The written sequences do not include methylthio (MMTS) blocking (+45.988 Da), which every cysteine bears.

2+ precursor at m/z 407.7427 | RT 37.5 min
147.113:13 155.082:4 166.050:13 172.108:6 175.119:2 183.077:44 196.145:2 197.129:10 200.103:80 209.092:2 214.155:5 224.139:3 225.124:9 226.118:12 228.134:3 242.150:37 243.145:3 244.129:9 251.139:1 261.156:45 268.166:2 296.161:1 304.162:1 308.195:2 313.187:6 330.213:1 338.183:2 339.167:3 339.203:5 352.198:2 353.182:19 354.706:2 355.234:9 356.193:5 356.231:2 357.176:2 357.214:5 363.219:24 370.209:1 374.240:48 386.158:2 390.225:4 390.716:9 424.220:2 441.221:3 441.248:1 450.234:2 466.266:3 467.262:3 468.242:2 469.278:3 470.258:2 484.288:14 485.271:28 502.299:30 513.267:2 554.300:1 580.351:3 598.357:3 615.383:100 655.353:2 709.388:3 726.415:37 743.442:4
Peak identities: 147.113 y1 +K; 261.156 y2 +N; 374.240 y3 +L; 502.299 y4 +Q; 615.383 y5 +I; 308.195 y5++; 743.442 y6 +Q; 200.103 b2 +AQ; 313.187 b3 +I; 441.248 b4 +Q; 243.145 y2-H2O; 244.129 y2-NH3; 356.231 y3-H2O; 357.214 y3-NH3; 484.288 y4-H2O; 485.271 y4-NH3; 598.357 y5-NH3; 726.415 y6-NH3; 183.077 b2-NH3; 296.161 b3-NH3; 424.220 b4-NH3; 172.108 a2; 214.155 int. QI-CO; 228.134 int. LN; 242.150 int. QI; 355.234 int. IQL; 356.193 int. QLN; 370.209 int. QIQ; 469.278 int. IQLN
Interpretation: AQIQLNK
Confidence: 99%
PTMs: none | Molecular formula: C35H63N11O11 | Theoretical neutral mass: 813.4709 Da | Precursor mass error: -0.0 ppm | Share of listed intensity explained: 77% | Bond coverage: 6 of 6 | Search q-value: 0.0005 | Precursor neutral mass: 813.471 Da

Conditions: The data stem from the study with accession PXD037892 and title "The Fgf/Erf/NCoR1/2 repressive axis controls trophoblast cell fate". The biological source of the sample is Mus musculus. The sample: strain: TSGFP trophoblast stem cell line; material: trophoblast stem cells; genotype: Tbl1x-3xFlag overexpression; treatment: PD0325901; dose: 3 µM; extract: anti-FLAG co-immunoprecipitation of nuclear extract, on-bead digest; method: Orbitrap Fusion Lumos. The proteins were cleaved with trypsin. The data were collected using HCD fragmentation.